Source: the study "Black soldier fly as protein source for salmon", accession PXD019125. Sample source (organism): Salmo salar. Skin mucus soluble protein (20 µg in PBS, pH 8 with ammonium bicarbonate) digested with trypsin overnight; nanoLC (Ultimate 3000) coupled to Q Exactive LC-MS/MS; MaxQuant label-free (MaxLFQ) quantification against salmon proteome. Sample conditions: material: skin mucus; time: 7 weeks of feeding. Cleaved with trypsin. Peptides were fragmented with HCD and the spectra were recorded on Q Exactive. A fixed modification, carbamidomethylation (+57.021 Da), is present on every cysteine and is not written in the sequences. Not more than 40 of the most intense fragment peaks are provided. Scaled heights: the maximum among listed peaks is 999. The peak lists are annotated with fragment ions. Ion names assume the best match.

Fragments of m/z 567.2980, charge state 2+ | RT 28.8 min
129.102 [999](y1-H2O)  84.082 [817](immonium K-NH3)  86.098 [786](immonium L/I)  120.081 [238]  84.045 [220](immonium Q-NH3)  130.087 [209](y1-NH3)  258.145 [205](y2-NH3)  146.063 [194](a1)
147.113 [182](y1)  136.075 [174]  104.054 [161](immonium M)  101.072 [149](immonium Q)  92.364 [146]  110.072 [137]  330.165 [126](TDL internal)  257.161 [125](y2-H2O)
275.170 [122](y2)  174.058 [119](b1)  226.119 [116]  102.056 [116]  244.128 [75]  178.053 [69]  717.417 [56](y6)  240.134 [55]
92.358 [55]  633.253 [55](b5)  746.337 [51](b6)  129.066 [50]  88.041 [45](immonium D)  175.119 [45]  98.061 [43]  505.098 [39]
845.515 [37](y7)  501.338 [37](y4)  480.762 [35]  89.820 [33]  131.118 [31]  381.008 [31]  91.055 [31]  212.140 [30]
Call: (+42.01)-MDKTDLIQK (high)
Molecular formula: C48H84N12O17S
Monoisotopic mass: 1132.5798 Da
Precursor error: +1.4 ppm
Share of listed intensity explained: 75%
Backbone bonds with an ion: 7 of 8
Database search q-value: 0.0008
Source protein: 14-3-3 protein theta (143B1, B5XF08)
Residues: 1-9
Taxon: Salmo salar
Observed mass: 1132.581 Da
Stretches of unproven order: T4-D5